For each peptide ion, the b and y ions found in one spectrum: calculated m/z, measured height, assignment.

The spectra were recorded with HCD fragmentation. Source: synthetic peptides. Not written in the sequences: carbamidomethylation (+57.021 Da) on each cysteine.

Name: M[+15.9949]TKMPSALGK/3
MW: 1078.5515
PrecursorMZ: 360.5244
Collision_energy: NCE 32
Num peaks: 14
147.113 42 y1
159.113 9 y3(2+)
204.134 100 y2
249.090 17 b2
286.674 7 y6(2+)
317.218 50 y3
377.185 11 b3
388.255 32 y4
416.241 2 y8(2+)
475.287 26 y5
508.226 17 b4
572.340 42 y6
703.381 11 y7
763.348 1 b7

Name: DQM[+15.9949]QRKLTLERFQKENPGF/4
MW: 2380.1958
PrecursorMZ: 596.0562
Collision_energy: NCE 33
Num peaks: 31
166.086 88 y1
223.108 13 y2
244.093 38 b2
320.160 100 y3
338.148 2 b5(2+)
391.128 4 b3
402.195 5 b6(2+)
434.203 4 y4
458.737 13 b7(2+)
472.586 3 b11(3+)
509.261 6 b8(2+)
561.788 4 y9(2+)
564.295 14 b13(3+)
565.803 5 b9(2+)
606.993 7 b14(3+)
621.679 8 y15(3+)
630.324 6 b10(2+)
650.007 16 b15(3+)
664.366 22 y16(3+)
682.852 14 y11(2+)
688.021 18 b16(3+)
691.341 3 y6
708.375 9 b11(2+)
713.377 28 y17(3+)
733.375 39 y12(2+)
739.380 9 b18(3+)
789.917 15 y13(2+)
803.383 4 b6
845.938 6 b13(2+)
909.986 6 b14(2+)
974.507 4 b15(2+)

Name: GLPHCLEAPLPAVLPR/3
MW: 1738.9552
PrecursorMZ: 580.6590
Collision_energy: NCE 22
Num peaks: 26
171.113 1 b2
175.119 1 y1
268.166 2 b3
272.172 2 y2
326.711 100 y6(2+)
383.253 1 y7(2+)
385.256 3 y3
404.195 1 b7(2+)
431.779 13 y8(2+)
439.713 9 b8(2+)
467.298 5 y9(2+)
484.324 7 y4
488.239 57 b9(2+)
544.781 32 b10(2+)
555.361 5 y5
593.308 3 b11(2+)
628.826 3 b12(2+)
652.414 81 y6
678.339 6 b6
678.361 6 b13(2+)
765.498 1 y7
785.432 3 y14(2+)
807.382 5 b7
862.551 5 y8
878.419 19 b8
1088.556 21 b10

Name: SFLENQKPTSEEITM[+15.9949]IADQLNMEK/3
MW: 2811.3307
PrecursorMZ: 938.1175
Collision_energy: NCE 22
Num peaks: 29
147.113 17 y1
276.155 27 y2
348.192 17 b3
407.196 12 y3
521.239 46 y4
604.786 14 y10(2+)
634.323 26 y5
655.310 24 y11(2+)
695.828 48 b12(2+)
719.336 19 b6
752.370 32 b13(2+)
762.381 16 y6
802.894 45 b14(2+)
876.411 42 b15(2+)
877.408 57 y7
932.953 23 b16(2+)
948.445 100 y8
968.472 14 b17(2+)
1061.530 39 y9
1090.015 22 b19(2+)
1146.557 29 b20(2+)
1168.559 20 y20(2+)
1203.578 16 b21(2+)
1208.565 32 y10
1269.099 25 b22(2+)
1289.622 13 y22(2+)
1309.613 46 y11
1390.649 11 b12
1503.733 20 b13

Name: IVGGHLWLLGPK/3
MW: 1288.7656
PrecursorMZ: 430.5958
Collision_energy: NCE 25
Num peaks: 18
147.113 1 y1
213.160 8 b2
232.634 1 b5(2+)
244.166 3 y2
301.187 7 y3
413.763 1 y7(2+)
414.271 4 y4
464.262 4 b5
482.292 16 y8(2+)
510.803 5 y9(2+)
527.355 4 y5
539.314 100 y10(2+)
588.848 77 y11(2+)
713.434 15 y6
763.425 1 b7
826.519 11 y7
876.509 1 b8
963.577 1 y8

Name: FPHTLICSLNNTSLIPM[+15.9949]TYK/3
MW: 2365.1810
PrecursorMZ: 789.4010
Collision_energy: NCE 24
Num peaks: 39
147.113 2 y1
245.128 1 b2
310.176 2 y2
328.160 4 y5(2+)
382.187 2 b3
384.702 2 y6(2+)
411.224 3 y3
478.737 3 b8(2+)
483.235 2 b4
484.760 1 y8(2+)
535.279 4 b9(2+)
535.284 4 y9(2+)
558.259 1 y4
592.300 7 b10(2+)
592.305 7 y10(2+)
596.319 3 b5
649.322 13 b11(2+)
649.326 13 y11(2+)
655.312 100 y5
699.845 21 b12(2+)
709.403 8 b6
743.361 5 b13(2+)
768.396 31 y6
799.903 7 b14(2+)
856.445 4 b15(2+)
869.434 5 b7
881.480 24 y7
956.466 8 b8
968.512 47 y8
1069.550 26 b9
1069.560 26 y9
1183.593 14 b10
1183.603 14 y10
1297.636 8 b11
1297.646 8 y11
1398.683 2 b12
1485.715 1 b13
1598.800 1 b14
1711.884 1 b15

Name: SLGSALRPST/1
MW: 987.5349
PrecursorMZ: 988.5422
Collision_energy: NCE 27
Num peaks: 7
304.150 15 y3
345.177 5 b4
416.214 7 b5
460.251 6 y4
529.298 7 b6
685.399 100 b7
869.484 19 b9

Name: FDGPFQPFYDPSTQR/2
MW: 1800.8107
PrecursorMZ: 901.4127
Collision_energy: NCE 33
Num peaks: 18
175.119 4 y1
263.103 2 b2
303.178 2 y2
320.124 3 b3
404.225 1 y3
417.177 6 b4
555.764 1 y9(2+)
564.245 5 b5
588.310 100 y5
692.304 7 b6
703.337 8 y6
770.365 1 y13(2+)
866.400 6 y7
936.425 1 b8
1013.469 6 y8
1110.521 100 y9
1238.580 7 y10
1385.648 3 y11

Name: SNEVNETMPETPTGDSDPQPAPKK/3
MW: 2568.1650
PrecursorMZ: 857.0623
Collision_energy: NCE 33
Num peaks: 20
147.113 7 y1
202.082 60 b2
331.125 70 b3
372.261 30 y3
383.235 5 y7(2+)
430.193 10 b4
540.350 39 y5
669.338 25 y13(2+)
719.862 18 y14(2+)
765.462 100 y7
784.384 5 y15(2+)
832.910 59 y16(2+)
898.430 15 y17(2+)
967.521 12 y9
1070.497 9 y20(2+)
1139.569 16 y11
1240.617 5 y12
1337.670 53 y13
1438.717 8 y14
1664.813 23 y16

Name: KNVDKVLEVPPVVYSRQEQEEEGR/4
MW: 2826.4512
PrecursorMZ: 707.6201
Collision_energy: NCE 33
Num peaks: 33
175.119 5 y1
181.095 1 y3(2+)
232.140 11 y2
342.214 5 b3
342.706 2 b6(2+)
361.183 5 y3
399.248 2 b7(2+)
457.241 6 b4
463.769 4 b8(2+)
490.226 4 y4
513.303 6 b9(2+)
561.830 4 b10(2+)
569.276 17 y14(3+)
580.768 1 y9(2+)
585.336 6 b5
601.627 88 y15(3+)
610.356 2 b11(2+)
619.268 2 y5
624.284 4 y10(2+)
684.404 9 b6
705.816 16 y11(2+)
747.327 3 y6
755.350 28 y12(2+)
797.488 3 b7
804.884 18 y13(2+)
853.411 93 y14(2+)
901.937 100 y15(2+)
926.531 7 b8
951.471 7 y16(2+)
1004.428 1 y8
1015.993 6 y17(2+)
1025.599 16 b9
1072.535 5 y18(2+)